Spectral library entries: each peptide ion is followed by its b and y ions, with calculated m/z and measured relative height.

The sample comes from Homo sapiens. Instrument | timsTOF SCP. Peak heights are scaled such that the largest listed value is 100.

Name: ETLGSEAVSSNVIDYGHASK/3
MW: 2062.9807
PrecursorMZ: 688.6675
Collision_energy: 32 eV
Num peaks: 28
305.182 37 y3
401.203 27 b4
442.241 37 y4
445.722 62 y8^2
488.235 30 b5
495.256 55 y9^2
499.262 36 y5
552.278 47 y10^2
595.794 100 y11^2
617.278 51 b6
639.310 28 y12^2
662.326 3 y6
688.844 32 y13^2
724.362 37 y14^2
777.353 23 y7
787.383 31 b8
788.884 36 y15^2
832.400 27 y16^2
860.910 34 y17^2
890.437 45 y8
917.453 14 y18^2
967.976 47 y19^2
989.505 21 y9
1075.490 24 b11
1103.548 15 y10
1174.559 7 b12
1190.580 14 y11
1277.612 14 y12

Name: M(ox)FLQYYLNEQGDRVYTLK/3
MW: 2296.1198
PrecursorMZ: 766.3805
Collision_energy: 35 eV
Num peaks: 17
260.197 27 y2
295.111 24 b2
361.245 31 y3
408.195 100 b3
524.308 44 y4
536.254 55 b4
604.817 42 y10^2
699.317 22 b5
718.381 46 y12^2
779.477 27 y6
799.912 51 y13^2
881.444 53 y14^2
945.473 46 y15^2
951.526 39 y8
1002.015 28 y16^2
1019.472 33 b16^2
1079.584 33 y9

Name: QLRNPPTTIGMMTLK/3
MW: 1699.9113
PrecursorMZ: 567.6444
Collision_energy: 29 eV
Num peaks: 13
305.177 95 b5^2
312.166 50 y5^2
398.251 82 b3
454.751 100 b8^2
512.294 81 b4
546.793 76 y10^2
623.326 58 y5
680.347 36 y6
793.431 48 y7
807.447 50 b7
894.479 31 y8
908.495 47 b8
1092.579 35 y10

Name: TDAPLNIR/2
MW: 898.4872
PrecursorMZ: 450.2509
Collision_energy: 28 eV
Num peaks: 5
402.246 56 y3
515.330 26 y4
612.383 61 y5
683.420 100 y6
798.447 49 y7

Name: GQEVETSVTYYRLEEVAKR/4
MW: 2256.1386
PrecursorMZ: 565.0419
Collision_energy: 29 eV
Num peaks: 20
303.214 22 y2
315.130 50 b3
374.251 22 y3
414.198 28 b4
473.319 31 y4
500.799 25 y8^2
543.241 2 b5
582.330 22 y9^2
602.362 14 y5
644.289 15 b6
663.862 44 y10^2
714.386 100 y11^2
731.321 18 b7
731.405 10 y6
763.920 22 y12^2
807.436 33 y13^2
844.489 20 y7
857.960 29 y14^2
922.481 30 y15^2
972.015 25 y16^2

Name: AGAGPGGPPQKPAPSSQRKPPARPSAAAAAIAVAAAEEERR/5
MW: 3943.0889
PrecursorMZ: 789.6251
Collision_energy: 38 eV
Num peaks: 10
295.156 90 y4^2
354.177 38 b5
460.263 56 y3
468.220 61 b7
515.767 86 y9^2
543.788 100 b13^2
565.273 59 b8
718.348 75 y5
789.385 55 y6
790.384 28 b10